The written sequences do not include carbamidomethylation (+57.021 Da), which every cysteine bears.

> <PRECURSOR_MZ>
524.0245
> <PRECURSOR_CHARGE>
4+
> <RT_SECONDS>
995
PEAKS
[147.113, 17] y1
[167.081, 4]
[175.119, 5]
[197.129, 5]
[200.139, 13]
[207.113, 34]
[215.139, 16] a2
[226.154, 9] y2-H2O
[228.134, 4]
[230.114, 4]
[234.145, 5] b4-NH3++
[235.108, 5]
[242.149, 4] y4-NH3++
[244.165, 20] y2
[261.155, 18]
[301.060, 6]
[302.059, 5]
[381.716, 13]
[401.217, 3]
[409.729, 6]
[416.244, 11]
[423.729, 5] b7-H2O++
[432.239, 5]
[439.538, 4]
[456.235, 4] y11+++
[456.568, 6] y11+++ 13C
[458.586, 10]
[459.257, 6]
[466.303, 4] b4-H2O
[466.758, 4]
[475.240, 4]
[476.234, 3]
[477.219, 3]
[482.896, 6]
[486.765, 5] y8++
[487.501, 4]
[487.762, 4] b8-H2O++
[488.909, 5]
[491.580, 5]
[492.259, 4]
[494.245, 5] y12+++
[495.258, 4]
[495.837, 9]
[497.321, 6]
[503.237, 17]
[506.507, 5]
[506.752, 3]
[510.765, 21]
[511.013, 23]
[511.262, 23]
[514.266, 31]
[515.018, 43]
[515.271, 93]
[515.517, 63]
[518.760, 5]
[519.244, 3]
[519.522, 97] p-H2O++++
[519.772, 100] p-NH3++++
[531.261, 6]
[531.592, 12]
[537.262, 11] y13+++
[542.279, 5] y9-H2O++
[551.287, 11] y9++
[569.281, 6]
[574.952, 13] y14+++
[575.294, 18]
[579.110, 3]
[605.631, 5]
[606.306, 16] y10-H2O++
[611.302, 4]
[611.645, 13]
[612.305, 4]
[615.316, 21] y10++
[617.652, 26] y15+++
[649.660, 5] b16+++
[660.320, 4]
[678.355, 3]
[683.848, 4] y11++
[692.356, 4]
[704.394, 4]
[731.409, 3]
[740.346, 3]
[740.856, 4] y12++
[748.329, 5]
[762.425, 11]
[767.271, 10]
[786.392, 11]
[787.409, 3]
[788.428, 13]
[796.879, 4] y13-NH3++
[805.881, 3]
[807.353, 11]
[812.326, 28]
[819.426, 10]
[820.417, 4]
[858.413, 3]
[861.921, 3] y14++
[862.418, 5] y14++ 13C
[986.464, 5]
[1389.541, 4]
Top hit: ELKLENHQENSRN(deam)QKPK
How sure: toss-up, 50%
Close rivals: ELKLENHQENSRNQ(deam)KPK (long shot, 35%); ELKLENHQEN(deam)SRNQKPK (long shot, 15%)
Measured neutral mass: 2092.069 Da

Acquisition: The sample under study is from Homo sapiens. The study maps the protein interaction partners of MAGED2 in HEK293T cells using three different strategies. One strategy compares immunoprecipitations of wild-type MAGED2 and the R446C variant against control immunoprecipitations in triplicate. Recorded for this sample: strain: HEK293T; material: cells. Digest: trypsin. The method of fragmentation was HCD.